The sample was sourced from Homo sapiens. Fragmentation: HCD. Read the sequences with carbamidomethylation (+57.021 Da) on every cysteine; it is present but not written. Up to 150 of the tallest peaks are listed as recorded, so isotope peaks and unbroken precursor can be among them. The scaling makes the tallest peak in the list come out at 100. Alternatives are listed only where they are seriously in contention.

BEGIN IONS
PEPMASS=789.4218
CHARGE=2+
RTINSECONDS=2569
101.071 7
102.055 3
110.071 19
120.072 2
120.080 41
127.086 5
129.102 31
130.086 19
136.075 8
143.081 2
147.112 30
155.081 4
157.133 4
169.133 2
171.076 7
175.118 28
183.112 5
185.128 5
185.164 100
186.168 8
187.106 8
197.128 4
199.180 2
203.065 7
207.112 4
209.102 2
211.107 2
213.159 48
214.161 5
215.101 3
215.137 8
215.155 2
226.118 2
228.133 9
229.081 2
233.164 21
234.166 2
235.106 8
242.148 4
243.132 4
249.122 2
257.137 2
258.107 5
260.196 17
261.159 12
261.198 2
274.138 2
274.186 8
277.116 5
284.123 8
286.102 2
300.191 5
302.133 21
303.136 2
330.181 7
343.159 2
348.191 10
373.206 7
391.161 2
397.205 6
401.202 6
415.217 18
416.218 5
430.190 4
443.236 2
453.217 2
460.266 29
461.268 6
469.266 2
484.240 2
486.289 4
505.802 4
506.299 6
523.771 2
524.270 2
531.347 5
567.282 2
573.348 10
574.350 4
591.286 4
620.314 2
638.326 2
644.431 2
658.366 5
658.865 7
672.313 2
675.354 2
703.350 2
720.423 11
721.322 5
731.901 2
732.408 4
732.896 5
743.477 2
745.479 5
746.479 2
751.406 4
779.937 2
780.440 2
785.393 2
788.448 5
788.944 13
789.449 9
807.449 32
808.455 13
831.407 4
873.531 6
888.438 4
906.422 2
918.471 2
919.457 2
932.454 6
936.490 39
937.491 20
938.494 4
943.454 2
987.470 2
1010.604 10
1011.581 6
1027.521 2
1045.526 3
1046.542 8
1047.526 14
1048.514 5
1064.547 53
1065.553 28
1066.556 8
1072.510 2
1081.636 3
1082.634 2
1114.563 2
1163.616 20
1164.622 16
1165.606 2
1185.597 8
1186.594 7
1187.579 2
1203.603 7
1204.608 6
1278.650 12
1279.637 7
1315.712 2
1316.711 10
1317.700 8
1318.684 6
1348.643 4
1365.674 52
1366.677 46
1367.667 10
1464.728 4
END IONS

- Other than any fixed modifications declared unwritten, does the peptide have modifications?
  Negative.

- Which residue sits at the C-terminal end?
  Arginine (R).

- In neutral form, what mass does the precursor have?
  Multiplying (m/z − 1.00728) by 2 gives a neutral mass of 1576.829 Da.

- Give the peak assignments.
  175.12 y1, 274.19 y2, 460.27 y3, 573.35 y4, 720.42 y5, 807.45 y6, 936.49 y7, 1064.55 y8, 1163.62 y9, 1278.65 y10, 1365.67 y11, 213.16 b2, 300.19 b3, 415.22 b4, 443.24 y3-NH3, 918.47 y7-H2O, 919.46 y7-NH3, 1046.54 y8-H2O, 1047.53 y8-NH3, 523.77 y8-H2O++, 1348.64 y11-NH3, 397.21 b4-H2O, 987.47 b9-H2O, 185.16 a2, 187.11 internal VS, 203.07 internal SD, 207.11 internal SF-CO, 215.10 internal DV, 228.13 internal VQ, 233.16 internal FI-CO, 235.11 internal SF, 258.11 internal QE, 261.16 internal FI, 284.12 internal VSD-H2O, 302.13 internal VSD, 330.18 internal SFI-H2O, 343.16 internal DVQ, 348.19 internal SFI, 401.20 internal VSDV, 430.19 internal SDVQ, 101.07 imm Q, 102.06 imm E, 120.08 imm F, 186.17 a2 M+1, 214.16 b2 M+1, 234.17 internal FI-CO M+1, 303.14 internal VSD M+1, 416.22 b4 M+1, 461.27 y3 M+1, 524.27 y8-H2O++ M+1, 574.35 y4 M+1, 808.46 y6 M+1, 937.49 y7 M+1, 938.49 y7 M+2, 1065.55 y8 M+1, 1066.56 y8 M+2, 1164.62 y9 M+1, 1366.68 y11 M+1

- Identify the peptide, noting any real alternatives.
  IVSDVQESFIWVR (prob. 0.99)

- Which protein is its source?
  Splicing factor 3B subunit 3 (SF3B3, Q15393), residues 1001 to 1013.